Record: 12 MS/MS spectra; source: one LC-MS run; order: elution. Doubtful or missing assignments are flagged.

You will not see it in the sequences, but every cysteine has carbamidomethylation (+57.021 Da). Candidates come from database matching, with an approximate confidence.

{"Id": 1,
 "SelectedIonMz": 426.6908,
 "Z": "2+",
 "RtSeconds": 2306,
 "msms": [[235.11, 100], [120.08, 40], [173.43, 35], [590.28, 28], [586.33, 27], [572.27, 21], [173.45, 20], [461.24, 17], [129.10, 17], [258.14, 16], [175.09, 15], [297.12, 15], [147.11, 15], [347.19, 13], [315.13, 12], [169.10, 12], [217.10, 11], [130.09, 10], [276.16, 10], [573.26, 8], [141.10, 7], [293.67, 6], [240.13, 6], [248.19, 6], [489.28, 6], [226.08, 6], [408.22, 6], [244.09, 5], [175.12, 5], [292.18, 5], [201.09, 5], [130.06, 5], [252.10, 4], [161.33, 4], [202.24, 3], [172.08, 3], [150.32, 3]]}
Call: DFENAEK (confidence 0.95)
Fragment annotation: {"Imm-F": 120.08, "y1-H2O+": 129.10, "y1-NH3+": 130.09, "y1+": 147.11, "int. AE": 201.09, "int. EN-H2O": 226.08, "a2+": 235.11, "int. EN": 244.09, "y2-H2O+": 258.14, "y2+": 276.16, "int. ENA-H2O": 297.12, "int. ENA": 315.13, "y3+": 347.19, "y4+": 461.24, "y5-H2O+": 572.27, "y5+": 590.28}

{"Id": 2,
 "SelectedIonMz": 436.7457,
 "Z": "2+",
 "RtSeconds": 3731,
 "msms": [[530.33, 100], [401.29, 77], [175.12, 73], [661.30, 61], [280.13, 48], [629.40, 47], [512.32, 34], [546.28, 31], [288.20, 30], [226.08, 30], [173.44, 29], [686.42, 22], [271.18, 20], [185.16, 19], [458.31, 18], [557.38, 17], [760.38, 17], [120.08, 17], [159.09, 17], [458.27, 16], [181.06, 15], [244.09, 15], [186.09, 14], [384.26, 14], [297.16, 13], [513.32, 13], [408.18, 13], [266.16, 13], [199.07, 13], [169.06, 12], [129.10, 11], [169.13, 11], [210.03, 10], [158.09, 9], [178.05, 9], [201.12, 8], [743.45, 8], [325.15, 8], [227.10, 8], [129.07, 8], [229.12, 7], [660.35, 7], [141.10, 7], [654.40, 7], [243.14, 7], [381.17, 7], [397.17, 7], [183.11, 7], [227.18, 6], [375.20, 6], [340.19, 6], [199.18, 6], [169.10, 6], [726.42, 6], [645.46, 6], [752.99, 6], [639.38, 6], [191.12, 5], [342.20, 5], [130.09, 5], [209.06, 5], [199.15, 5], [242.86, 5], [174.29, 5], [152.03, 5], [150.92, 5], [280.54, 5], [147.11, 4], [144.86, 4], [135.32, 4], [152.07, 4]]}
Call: ENVELIR (confidence 0.98)
Fragment annotation: {"y1-NH3+": 158.09, "y1+": 175.12, "int. LI-CO": 199.18, "int. VE-CO": 201.12, "b2-H2O+": 226.08, "int. LI": 227.18, "int. VE": 229.12, "int. EL": 243.14, "b2+": 244.09, "y2-NH3+": 271.18, "y2+": 288.20, "b3-H2O+": 325.15, "int. VEL": 342.20, "y3-NH3+": 384.26, "y3+": 401.29, "y4-H2O+": 512.32, "y4+": 530.33, "y5+": 629.40, "y6-NH3+": 726.42, "y6+": 743.45}

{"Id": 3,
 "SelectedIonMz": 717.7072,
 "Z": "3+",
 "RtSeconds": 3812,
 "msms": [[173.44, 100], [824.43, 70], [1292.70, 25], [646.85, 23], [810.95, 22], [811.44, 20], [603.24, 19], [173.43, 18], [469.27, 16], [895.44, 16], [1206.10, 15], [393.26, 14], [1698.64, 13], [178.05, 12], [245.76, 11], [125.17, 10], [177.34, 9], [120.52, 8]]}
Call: SENSINTLPTAAKPAPSPAER (confidence 0.60)
Fragment annotation: {"int. PTAAK": 469.27, "y13++": 646.85, "y16++": 810.95, "y8+": 824.43, "y13+": 1292.70}

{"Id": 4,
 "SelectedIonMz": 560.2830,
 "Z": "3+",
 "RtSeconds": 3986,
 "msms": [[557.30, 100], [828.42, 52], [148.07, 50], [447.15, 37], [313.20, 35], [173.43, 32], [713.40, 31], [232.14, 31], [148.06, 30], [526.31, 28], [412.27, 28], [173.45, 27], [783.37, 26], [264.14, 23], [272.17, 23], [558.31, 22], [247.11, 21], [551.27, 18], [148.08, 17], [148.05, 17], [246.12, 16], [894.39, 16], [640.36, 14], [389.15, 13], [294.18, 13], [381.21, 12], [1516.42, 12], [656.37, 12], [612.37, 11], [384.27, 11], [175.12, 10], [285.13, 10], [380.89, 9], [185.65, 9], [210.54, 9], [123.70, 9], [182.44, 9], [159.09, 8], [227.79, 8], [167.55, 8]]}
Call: RGVVNNQQTDWSFK (confidence 0.95)
Fragment annotation: {"Imm-W": 159.09, "y2+": 294.18, "b3+": 313.20, "y3+": 381.21, "a4+": 384.27, "int. DWS": 389.15, "b4+": 412.27, "b5+": 526.31, "b6+": 640.36, "y6+": 783.37}

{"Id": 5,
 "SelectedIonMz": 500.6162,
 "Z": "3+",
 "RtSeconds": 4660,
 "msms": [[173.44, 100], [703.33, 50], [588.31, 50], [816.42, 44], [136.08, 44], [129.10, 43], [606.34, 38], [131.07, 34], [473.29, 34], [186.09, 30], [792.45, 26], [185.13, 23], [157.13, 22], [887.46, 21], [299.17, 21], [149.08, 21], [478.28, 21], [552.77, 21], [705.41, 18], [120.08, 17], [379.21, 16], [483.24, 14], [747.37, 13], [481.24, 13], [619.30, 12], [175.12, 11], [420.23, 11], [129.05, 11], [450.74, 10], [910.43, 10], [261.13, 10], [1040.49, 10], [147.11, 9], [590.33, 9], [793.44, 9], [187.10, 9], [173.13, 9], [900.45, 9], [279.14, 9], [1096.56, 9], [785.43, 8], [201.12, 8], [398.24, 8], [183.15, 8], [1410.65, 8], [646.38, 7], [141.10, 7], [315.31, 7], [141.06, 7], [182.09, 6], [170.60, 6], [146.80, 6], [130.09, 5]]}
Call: PSKGPLQSVQVFGR (confidence 0.90)
Fragment annotation: {"Imm-F": 120.08, "y1+": 175.12, "y3+": 379.21, "y4+": 478.28, "y5+": 606.34, "y6+": 705.41, "y7+": 792.45}

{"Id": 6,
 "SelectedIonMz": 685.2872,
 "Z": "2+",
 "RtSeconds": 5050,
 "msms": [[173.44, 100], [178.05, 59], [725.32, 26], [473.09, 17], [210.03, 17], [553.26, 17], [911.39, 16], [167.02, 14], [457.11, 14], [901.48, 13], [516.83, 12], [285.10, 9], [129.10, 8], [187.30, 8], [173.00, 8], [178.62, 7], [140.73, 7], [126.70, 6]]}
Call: ADASNWGDFGSDK (confidence 0.90)
Fragment annotation: {"y1-H2O+": 129.10, "y5+": 553.26, "y7+": 725.32, "y8+": 911.39}

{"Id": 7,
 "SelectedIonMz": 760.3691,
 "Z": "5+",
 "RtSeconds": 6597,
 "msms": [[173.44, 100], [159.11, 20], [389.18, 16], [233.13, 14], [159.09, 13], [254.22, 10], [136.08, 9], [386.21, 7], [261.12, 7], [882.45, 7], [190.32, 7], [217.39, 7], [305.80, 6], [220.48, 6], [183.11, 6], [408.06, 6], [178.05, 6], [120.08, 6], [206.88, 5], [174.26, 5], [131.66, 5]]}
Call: no confident match

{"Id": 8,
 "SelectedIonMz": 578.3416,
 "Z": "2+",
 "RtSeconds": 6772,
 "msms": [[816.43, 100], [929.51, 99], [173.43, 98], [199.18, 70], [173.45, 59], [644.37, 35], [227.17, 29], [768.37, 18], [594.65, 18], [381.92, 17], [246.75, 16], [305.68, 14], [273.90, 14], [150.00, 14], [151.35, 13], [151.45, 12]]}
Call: ILIGDLNELR (confidence 0.80)
Fragment annotation: {"a2+": 199.18, "b2+": 227.17, "y5+": 644.37, "y7+": 816.43, "y8+": 929.51}

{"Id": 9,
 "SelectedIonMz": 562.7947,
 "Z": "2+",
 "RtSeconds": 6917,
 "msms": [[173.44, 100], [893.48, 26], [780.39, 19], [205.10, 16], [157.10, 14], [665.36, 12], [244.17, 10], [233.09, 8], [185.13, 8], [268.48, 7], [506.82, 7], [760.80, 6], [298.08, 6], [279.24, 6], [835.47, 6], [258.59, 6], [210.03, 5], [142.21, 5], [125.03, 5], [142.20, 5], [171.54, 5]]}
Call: LAAMEFAFPK (confidence 0.50)
Fragment annotation: {"b2+": 185.13, "y2+": 244.17}

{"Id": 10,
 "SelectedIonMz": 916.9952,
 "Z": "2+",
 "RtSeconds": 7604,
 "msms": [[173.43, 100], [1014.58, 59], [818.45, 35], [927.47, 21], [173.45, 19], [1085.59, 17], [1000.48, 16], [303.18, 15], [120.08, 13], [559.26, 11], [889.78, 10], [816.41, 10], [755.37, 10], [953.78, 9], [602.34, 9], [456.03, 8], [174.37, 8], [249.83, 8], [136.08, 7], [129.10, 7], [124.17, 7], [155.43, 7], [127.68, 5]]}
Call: ILDSFTAAPVPMSTAALK (confidence 0.60)
Fragment annotation: {"Imm-F": 120.08, "y1-H2O+": 129.10, "int. PMSTAA": 559.26, "y8+": 818.45, "y10+": 1014.58, "y11+": 1085.59}

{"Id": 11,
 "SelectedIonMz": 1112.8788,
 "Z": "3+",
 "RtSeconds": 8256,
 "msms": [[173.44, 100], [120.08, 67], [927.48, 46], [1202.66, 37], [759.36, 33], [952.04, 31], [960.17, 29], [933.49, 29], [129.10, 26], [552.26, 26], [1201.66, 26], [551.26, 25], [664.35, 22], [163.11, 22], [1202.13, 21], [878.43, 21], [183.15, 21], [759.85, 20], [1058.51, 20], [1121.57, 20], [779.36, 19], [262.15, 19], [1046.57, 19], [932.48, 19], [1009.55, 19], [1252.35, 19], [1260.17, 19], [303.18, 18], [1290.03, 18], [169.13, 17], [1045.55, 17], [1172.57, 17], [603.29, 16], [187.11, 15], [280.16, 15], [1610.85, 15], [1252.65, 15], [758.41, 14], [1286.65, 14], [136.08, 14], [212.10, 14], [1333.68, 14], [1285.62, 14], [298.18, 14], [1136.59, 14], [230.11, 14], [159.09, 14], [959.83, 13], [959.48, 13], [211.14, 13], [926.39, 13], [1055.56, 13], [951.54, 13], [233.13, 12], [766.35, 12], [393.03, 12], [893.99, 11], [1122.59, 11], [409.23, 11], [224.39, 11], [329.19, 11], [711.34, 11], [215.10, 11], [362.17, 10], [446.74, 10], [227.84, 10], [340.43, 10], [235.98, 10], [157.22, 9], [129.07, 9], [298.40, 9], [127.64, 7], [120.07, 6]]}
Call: none found

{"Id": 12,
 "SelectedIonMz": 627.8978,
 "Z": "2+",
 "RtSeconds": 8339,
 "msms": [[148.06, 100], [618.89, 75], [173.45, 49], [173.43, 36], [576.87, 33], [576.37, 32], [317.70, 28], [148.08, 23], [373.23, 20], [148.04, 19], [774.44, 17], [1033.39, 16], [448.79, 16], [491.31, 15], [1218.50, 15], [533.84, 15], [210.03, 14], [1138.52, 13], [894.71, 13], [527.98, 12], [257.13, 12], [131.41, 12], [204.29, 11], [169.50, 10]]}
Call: not identified

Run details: Organism: Mus musculus. Sample details: material: testis lysate; treatment: SLX/SLXL1 antibody immunoprecipitation. Enzymatic digestion was performed using trypsin. Frag. method: HCD.